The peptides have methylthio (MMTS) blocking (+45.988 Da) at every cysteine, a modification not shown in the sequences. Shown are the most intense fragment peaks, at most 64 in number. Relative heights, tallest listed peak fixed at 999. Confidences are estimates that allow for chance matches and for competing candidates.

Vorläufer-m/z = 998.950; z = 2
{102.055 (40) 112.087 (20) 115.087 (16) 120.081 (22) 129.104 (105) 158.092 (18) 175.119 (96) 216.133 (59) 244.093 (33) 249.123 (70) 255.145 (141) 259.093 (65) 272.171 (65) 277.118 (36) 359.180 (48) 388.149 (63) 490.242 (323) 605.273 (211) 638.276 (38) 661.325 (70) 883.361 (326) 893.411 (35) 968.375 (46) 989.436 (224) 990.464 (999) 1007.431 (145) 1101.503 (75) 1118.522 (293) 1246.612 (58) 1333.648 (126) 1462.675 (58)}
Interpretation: EFEEESKQPTMTEQQR
How sure: almost certain
Mods: none | Molecular formula: C82H129N23O33S | Bond coverage: 8 of 15 | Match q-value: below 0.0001 | Species: Gallus gallus | Stretches of unproven order: E1-F2, T10-M11, T12-Q15
Annotated peaks: y8 at 990.464, y9 at 1118.522, b8 at 1007.431, y11 at 1333.648, y1 at 175.119, y9-NH3 at 1101.503, a2 at 249.123, y5 at 661.325, internal-EE at 259.093, b3-H2O at 388.149, internal-SK at 216.133, y10 at 1246.612, a1 at 102.055, b2 at 277.118, y7 at 893.411, F immonium at 120.081, R-NH3 immonium at 112.087, y1-NH3 at 158.092

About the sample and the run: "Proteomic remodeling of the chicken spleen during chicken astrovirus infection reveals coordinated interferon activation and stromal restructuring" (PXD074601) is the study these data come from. The origin of the sample is Gallus gallus. Experimental condition: strain: specific-pathogen-free White Leghorn; material: spleen; time: 4 days post-infection. For digestion, trypsin was used. Data acquired on Q Exactive.